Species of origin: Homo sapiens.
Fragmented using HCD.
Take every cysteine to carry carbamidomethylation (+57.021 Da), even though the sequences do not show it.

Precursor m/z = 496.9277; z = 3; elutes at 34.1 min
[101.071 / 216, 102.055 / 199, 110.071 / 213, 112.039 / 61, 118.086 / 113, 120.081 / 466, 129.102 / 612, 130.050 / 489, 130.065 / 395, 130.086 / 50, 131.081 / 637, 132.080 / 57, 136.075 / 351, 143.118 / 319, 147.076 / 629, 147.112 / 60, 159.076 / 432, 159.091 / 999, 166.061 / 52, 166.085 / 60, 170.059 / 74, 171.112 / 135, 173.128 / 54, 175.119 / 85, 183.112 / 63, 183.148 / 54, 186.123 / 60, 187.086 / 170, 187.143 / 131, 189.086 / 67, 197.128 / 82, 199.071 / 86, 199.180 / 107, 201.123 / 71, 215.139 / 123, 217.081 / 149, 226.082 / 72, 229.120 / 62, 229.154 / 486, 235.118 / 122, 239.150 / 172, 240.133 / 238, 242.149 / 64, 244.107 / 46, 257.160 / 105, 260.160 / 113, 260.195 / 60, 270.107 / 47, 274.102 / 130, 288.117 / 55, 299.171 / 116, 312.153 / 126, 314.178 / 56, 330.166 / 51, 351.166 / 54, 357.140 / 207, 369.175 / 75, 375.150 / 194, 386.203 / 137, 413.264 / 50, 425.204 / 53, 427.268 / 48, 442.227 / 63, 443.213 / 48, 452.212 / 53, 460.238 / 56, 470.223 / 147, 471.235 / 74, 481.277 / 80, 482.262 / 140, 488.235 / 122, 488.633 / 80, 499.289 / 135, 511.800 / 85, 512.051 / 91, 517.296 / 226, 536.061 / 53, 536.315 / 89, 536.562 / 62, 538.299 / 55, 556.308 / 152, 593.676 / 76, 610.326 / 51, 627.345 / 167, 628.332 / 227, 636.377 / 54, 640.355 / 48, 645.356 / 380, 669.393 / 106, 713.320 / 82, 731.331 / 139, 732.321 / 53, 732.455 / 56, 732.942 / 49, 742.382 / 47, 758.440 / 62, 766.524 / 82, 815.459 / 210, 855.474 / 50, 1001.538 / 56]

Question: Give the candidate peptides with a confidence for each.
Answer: SADTLWGIQKELQ
Certainty: 99%

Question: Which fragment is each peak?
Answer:
101.071: Imm-Q
102.055: Imm-E
130.050: y(1)-NH3
131.081: a(2)
147.076: y(1)
159.076: b(2)
159.091: Imm-W
242.149: y(2)-H2O
260.160: y(2)
270.107: int ADT-H2O
274.102: b(3)
288.117: int ADT
299.171: int GIQ
312.153: int DTL-H2O
314.178: y(5)-H2O++
330.166: int DTL
357.140: b(4)-H2O
375.150: b(4)
386.203: int QKE
427.268: int GIQK
460.238: a(5)
470.223: b(5)-H2O
488.235: b(5)
499.289: y(4)-H2O
517.296: y(4)
627.345: y(5)-H2O
628.332: y(5)-NH3
645.356: y(5)
713.320: b(7)-H2O
731.331: b(7)
758.440: y(6)
815.459: y(7)
1001.538: y(8)